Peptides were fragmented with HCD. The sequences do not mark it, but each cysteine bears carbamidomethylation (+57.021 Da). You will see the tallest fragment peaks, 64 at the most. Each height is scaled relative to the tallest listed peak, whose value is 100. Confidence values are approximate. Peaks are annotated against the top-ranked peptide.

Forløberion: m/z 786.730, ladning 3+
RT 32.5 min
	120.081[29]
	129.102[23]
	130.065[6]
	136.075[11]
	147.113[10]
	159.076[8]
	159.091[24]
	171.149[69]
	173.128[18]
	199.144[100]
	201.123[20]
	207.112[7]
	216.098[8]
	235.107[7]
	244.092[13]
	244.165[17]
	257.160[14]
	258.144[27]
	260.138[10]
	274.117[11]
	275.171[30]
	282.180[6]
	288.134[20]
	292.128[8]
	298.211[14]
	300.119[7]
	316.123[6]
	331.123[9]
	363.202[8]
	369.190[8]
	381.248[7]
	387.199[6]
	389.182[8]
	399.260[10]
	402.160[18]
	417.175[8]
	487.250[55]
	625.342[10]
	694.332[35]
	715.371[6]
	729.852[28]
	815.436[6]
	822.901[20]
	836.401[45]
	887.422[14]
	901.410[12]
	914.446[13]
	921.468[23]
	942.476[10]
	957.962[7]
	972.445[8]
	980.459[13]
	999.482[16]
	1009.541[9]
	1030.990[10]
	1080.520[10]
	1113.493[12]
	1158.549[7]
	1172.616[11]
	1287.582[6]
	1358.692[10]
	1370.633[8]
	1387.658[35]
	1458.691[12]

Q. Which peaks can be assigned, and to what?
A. 147.113 (y1), 275.171 (y2), 487.250 (y4), 999.482 (y9), 1387.658 (y12), 694.332 (y12²⁺), 1458.691 (y13), 729.852 (y13²⁺), 822.901 (y15²⁺), 887.422 (y16²⁺), 980.459 (y17²⁺), 1030.990 (y18²⁺), 1080.520 (y19²⁺), 199.144 (b2), 298.211 (b3), 399.260 (b4), 129.102 (y1-H2O), 257.160 (y2-H2O), 258.144 (y2-NH3), 1370.633 (y12-NH3), 381.248 (b4-H2O), 171.149 (a2), 173.128 (VT-CO internal), 201.123 (VT internal), 216.098 (DQ-CO internal), 244.092 (DQ internal), 260.138 (TW-CO internal), 288.134 (TW internal), 292.128 (YQ internal), 369.190 (RDP internal), 387.199 (VTW internal), 389.182 (PYQ internal), 417.175 (TWE internal), 136.075 (imm Y), 159.091 (imm W)

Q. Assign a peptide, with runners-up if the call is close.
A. VVVTWESVAPYQGPSRDPDQK [confident]